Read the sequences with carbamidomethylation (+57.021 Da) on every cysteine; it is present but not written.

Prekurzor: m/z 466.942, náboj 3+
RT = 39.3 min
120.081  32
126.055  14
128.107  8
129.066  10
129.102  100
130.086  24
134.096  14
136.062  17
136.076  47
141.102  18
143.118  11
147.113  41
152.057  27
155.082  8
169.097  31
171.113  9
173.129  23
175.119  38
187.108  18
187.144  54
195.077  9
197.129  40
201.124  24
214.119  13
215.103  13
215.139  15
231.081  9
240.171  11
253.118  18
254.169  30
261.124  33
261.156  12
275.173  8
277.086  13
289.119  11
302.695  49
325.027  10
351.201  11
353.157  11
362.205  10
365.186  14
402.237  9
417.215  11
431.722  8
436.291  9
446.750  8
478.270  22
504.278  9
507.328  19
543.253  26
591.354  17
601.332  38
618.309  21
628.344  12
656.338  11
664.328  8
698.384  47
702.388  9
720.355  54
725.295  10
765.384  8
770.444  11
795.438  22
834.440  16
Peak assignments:
- 147.11: y1 +K
- 275.17: y3 +AG
- 362.21: y4 +S
- 504.28: y6 +AA
- 601.33: y7 +P
- 698.38: y8 +P
- 795.44: y9 +P
- 446.75: y10^2+ +P
- 507.33: b5
- 254.17: b5^2+
- 302.70: b6^2+ +P
- 129.10: y1-H2O
- 130.09: y1-NH3
- 187.11: y2-NH3
- 197.13: b4-NH3^2+
Proposed sequence: LKPAPPPPPAASAGK
ID confidence: 99%
Formula: C65H107N17O17
Calculated mass: 1397.8031 Da
Bond coverage: 8 of 14
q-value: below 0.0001
Source protein: Tyrosine-protein kinase ABL1 (ABL1, P00519)
Protein positions: 895-909
Organism: Homo sapiens
Precursor neutral mass: 1397.804 Da
Stretches of unproven order: L1-P5, A13-G14

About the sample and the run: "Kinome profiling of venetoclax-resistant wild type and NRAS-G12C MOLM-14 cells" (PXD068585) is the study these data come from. The sample comes from Homo sapiens. The sample: strain: MOLM-14; material: cells; genotype: NRAS G12C; extract: multiplexed kinase inhibitor bead enrichment. For digestion, trypsin was used. Spectra were acquired by HCD fragmentation; the instrument was Q Exactive HF.